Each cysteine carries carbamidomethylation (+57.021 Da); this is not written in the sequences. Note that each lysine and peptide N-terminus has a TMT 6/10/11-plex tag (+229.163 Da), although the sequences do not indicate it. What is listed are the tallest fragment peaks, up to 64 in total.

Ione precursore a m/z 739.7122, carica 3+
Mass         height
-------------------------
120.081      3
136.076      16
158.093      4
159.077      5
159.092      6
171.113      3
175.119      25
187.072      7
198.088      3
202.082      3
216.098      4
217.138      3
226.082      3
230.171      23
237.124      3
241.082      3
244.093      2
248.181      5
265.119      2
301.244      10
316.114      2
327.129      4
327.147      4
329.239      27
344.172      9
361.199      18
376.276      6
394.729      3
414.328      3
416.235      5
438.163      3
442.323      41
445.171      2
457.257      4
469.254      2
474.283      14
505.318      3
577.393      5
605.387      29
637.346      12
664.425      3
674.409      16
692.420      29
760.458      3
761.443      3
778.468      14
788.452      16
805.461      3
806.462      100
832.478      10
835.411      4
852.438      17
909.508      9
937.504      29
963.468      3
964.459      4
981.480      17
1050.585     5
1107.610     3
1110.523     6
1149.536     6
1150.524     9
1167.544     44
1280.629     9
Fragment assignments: 136.076 immonium Y | 158.093 y1-NH3+ | 159.077 int(GE-CO) | 159.092 immonium W | 171.113 int(LG) | 175.119 y1+ | 187.072 int(GE) | 198.088 int(NT-H2O) | 202.082 int(SN) | 216.098 int(NT) | 226.082 int(EN-H2O) | 230.171 intact tag | 237.124 int(TY-CO) | 244.093 int(EN) | 265.119 int(TY) | 301.244 a1+ | 316.114 int(GEE) | 329.239 b1+ | 344.172 y2-NH3+ | 361.199 y2+ | 414.328 a2+ | 442.323 b2+ | 457.257 y3-NH3+ | 474.283 y3+ | 577.393 a3+ | 605.387 b3+ | 637.346 y4+ | 664.425 a4+ | 674.409 b4-H2O+ | 692.420 b4+ | 778.468 a5+ | 788.452 b5-H2O+ | 806.462 b5+ | 835.411 y6-NH3+ | 852.438 y6+ | 909.508 a6+ | 937.504 b6+ | 963.468 y7-H2O+ | 964.459 y7-NH3+ | 981.480 y7+ | 1050.585 b7+ | 1107.610 b8+ | 1110.523 y8+ | 1149.536 y9-H2O+ | 1150.524 y9-NH3+ | 1167.544 y9+ | 1280.629 y10+
Candidate sequences:
  VLYSNMLGEENTYLWR, 99%
Mods: only the fixed ones
Calculated mass: 2216.1139 Da
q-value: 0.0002
Organism: Homo sapiens
Observed mass: 2216.115 Da

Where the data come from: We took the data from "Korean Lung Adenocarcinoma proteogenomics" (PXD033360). The sample under study is from Homo sapiens. Sample details: material: lung tissue; clinical group: never-smoker lung adenocarcinoma without EGFR or ALK alteration; extract: tryptic peptides, high-pH reversed-phase fraction, global proteome; fraction: 13. The peptides result from digestion with trypsin. Acquisition: HCD on Q Exactive.